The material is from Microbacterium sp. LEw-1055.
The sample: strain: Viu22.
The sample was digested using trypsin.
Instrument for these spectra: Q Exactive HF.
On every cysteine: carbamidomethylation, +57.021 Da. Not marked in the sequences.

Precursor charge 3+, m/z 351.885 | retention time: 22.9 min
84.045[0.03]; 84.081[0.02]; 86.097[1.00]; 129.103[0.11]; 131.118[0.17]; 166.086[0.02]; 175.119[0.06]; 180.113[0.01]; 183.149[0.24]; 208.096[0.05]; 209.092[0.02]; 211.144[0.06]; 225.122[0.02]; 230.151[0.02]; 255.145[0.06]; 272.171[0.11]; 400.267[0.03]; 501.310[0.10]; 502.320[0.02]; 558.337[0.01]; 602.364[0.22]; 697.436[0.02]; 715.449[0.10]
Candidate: IQPLTTKPR
Est. probability: 98%
Explained intensity: 83% | Backbone bonds with an ion: 6 of 8 | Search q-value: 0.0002 | Precursor neutral mass: 1052.633 Da | Stretches of unproven order: I1-P3
Fragment ions:
ion	m/z
immonium Q-NH3	84.045
immonium K-NH3	84.081
immonium L/I	86.097
y1	175.119
int PL-CO	183.149
int PL	211.144
b2-NH3	225.122
int TK	230.151
y2-NH3	255.145
y2	272.171
y3	400.267
y4	501.310
y5	602.364
y6-H2O	697.436
y6	715.449